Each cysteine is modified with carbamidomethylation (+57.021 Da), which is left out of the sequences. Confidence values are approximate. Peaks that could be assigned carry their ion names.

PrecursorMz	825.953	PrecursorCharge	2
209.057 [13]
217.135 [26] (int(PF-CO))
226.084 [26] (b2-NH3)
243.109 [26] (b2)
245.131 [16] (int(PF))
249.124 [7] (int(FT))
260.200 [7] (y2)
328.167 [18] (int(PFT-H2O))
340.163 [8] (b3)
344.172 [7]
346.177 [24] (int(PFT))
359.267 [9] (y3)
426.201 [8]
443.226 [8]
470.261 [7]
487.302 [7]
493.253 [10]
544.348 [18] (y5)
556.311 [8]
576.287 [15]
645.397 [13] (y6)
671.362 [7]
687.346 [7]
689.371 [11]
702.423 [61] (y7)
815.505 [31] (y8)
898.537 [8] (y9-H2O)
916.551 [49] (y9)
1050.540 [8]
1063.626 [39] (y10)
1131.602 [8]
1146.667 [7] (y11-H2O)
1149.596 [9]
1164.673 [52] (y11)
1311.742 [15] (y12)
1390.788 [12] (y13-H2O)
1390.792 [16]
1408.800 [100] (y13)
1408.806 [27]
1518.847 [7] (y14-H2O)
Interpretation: NQPFTFTLGTGQVIK
Estimated probability: 99%
Modified residues: none | Bond coverage: 11 of 14 | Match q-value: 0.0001 | Measured neutral mass: 1649.891 Da

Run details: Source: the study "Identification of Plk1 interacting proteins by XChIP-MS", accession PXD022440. The sample derives from Xenopus laevis. The study asks which chromatin-bound and nuclear proteins interact with Polo-like kinase 1 during unperturbed DNA replication in Xenopus egg extracts. Sperm nuclei replicated in extract for 15 or 60 minutes were cross-linked, their chromatin was sheared, and it was immunoprecipitated with anti-Plk1 or pre-immune control serum before shotgun proteomics. The enzyme used for digestion was trypsin. The mass spectrometer was TripleTOF 4600.